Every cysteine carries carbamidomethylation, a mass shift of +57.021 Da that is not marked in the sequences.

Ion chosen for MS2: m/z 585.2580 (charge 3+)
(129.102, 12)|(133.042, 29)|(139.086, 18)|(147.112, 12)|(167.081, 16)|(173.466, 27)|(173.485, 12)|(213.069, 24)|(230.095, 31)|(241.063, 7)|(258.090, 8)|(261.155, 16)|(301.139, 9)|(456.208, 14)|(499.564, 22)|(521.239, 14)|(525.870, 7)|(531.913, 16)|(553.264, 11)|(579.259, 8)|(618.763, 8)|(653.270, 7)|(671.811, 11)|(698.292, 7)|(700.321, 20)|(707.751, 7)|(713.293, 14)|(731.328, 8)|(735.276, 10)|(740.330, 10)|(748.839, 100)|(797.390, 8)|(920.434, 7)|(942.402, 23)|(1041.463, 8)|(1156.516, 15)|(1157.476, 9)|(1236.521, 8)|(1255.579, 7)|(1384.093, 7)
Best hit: no reliable match
Neutral mass: 1752.752 Da

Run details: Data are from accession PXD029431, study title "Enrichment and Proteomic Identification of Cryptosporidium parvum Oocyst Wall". Species of origin: Cryptosporidium parvum. Sample details: strain: IId (subtype A19G1); material: oocyst wall (after excystation); extract: SDS/urea lysate, tryptic peptides. The digest was prepared with trypsin. How were the spectra acquired? On Orbitrap Fusion, using HCD.